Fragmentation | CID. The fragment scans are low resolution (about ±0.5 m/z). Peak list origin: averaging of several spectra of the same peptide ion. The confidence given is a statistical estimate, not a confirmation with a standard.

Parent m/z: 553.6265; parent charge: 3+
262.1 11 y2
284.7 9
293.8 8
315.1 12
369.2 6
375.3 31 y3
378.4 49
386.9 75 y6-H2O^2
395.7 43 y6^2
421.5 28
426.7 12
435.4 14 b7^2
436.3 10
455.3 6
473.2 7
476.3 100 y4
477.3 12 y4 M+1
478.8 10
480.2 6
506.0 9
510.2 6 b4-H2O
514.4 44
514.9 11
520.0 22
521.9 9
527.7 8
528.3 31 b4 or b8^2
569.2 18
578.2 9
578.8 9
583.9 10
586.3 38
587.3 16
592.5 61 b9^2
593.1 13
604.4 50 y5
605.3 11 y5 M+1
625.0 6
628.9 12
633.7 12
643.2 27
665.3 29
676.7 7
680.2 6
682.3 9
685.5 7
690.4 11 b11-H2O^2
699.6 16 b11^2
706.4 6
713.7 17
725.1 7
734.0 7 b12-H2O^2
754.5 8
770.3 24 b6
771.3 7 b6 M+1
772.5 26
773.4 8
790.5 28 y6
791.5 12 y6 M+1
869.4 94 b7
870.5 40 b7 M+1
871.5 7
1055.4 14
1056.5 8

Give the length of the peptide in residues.
The peptide has 13 residues.

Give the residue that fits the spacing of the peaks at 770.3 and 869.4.
Delta = 99.1; match: valine (V) (residue mass 99.1).

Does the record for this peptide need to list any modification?
No modification to report.

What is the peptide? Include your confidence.
YNLHELVWQTLSR - 0.99

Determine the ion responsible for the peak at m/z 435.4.
That's b7^2 at m/z 435.4, in other words the first 7 residues (YNLHELV), charge 2+.

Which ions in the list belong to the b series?
b6, b7, b9 and b11.

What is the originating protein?
Uncharacterized protein C1604.03c (SPBC1604.03c, O94369), residues 115 to 127.